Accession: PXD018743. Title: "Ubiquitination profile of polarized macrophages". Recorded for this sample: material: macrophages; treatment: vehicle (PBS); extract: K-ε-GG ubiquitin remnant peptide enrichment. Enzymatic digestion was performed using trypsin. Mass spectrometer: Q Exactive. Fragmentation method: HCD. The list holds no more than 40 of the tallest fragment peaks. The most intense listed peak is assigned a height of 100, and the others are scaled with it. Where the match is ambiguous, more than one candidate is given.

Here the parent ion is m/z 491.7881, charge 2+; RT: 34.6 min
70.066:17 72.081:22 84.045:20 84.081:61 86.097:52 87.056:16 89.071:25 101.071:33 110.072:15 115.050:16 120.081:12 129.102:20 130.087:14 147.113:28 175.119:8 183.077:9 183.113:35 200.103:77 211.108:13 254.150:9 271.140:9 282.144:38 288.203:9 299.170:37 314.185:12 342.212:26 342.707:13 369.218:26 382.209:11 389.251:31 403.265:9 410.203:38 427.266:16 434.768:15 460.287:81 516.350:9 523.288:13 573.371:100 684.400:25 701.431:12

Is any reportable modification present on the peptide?
Yes, list cyclisation to pyroglutamate on the N-terminus and a diglycine remnant of ubiquitin on K7.

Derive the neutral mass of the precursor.
981.562 Da, from (m/z − 1.00728) × 2.

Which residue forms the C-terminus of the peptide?
K (lysine).

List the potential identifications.
(-17.03)-QVAQLAK(+114.04)K
Match probability: 0.99

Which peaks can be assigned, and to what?
72.081 imm(V); 84.045 a(1); 84.081 imm(K-NH3); 86.097 imm(L/I); 101.071 imm(Q); 129.102 y(1)-H2O; 130.087 y(1)-NH3; 147.113 y(1); 183.113 a(2); 200.103 int AQ; 211.108 b(2); 254.150 a(3); 282.144 b(3); 299.170 int VAQ; 314.185 int AK(+114.04); 342.707 y(5)-NH3^2; 382.209 a(4); 389.251 y(2); 410.203 b(4); 427.266 int LAK(+114.04); 460.287 y(3); 523.288 b(5); 573.371 y(4); 684.400 y(5)-NH3; 701.431 y(5)